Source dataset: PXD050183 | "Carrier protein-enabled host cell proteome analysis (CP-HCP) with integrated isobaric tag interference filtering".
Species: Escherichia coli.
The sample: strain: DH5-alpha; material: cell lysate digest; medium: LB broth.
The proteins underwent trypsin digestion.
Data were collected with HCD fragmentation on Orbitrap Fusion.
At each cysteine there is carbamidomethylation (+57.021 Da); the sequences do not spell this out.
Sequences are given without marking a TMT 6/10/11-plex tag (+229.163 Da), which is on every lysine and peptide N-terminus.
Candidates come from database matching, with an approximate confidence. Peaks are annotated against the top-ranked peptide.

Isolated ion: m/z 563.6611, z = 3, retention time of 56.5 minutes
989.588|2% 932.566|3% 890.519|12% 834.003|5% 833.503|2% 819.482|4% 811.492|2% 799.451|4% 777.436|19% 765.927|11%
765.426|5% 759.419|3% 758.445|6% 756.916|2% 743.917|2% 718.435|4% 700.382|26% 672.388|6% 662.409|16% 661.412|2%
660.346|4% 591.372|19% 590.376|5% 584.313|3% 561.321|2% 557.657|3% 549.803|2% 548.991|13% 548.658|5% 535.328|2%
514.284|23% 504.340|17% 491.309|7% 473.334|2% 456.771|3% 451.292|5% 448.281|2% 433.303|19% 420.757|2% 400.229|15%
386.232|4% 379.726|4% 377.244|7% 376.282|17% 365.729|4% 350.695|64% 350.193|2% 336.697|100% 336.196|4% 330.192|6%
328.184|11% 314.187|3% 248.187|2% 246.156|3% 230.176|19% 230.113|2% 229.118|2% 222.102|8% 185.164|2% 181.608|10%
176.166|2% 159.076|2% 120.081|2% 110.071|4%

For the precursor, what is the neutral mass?
1687.961 Da, which is the difference m/z − 1.00728 multiplied by 3.

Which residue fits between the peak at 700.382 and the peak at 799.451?
Gap of 99.069 observed, consistent with residue mass 99.068 for valine (V).

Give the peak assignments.
imm(H) at 110.071; imm(F) at 120.081; internal-AS at 159.076; internal-LD at 229.118; internal-ASA at 230.113; b3^2+ at 350.695; y1 at 376.282; b1 at 377.244; b4^2+ at 400.229; y2 at 433.303; b5^2+ at 456.771; y3 at 504.340; b6^2+ at 514.284; a2 at 535.328; b7^2+ at 549.803; precursor-H2O^3+ at 557.657; b8-H2O^2+ at 584.313; y4 at 591.372; y5 at 662.409; a3 at 672.388; b3 at 700.382; y6-H2O at 759.419; y6 at 777.436; b4 at 799.451; y7 at 890.519; y8 at 989.588

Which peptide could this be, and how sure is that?
FWHVLDASAGK
Probability correct: 99%

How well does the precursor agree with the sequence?
The theoretical m/z is 563.6557, which gives an error of +9.6 ppm.

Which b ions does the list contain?
b1, b3, b4, b5, b6 and b7.

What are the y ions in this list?
y1, y2, y3, y4, y5, y6, y7 and y8.